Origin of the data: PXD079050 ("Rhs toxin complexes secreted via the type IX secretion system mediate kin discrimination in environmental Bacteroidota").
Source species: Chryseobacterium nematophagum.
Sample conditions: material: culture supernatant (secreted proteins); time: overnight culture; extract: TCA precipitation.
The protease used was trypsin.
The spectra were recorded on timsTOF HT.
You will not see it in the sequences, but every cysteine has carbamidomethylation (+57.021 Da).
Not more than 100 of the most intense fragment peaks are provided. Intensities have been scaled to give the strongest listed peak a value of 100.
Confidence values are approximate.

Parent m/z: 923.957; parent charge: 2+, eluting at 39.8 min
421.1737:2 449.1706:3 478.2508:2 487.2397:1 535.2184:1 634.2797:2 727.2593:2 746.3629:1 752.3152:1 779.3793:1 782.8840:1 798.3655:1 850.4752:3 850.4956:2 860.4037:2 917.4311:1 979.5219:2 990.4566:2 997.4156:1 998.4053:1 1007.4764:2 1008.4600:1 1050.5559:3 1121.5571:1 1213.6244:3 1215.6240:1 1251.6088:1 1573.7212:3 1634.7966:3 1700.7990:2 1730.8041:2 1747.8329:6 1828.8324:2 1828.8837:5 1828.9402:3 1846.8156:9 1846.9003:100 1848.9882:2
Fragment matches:
850.48	y7
979.52	y8 +E
1050.56	y9 +A
1213.62	y10 +Y
1747.83	y15
634.28	b6
997.42	b9 +YAE
1700.80	b15
1730.80	y15-NH3
1846.90	p
Leading candidate: VNGAYEYAESFRDVVK (confidence 90%)
PTMs: none
Molecular formula: C83H123N21O27
Theoretical neutral mass: 1845.8897 Da
Share of listed intensity explained: 67%
Cleavages seen: 6 of 15
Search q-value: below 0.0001
Order not shown by the fragments: N2-E6, S10-V15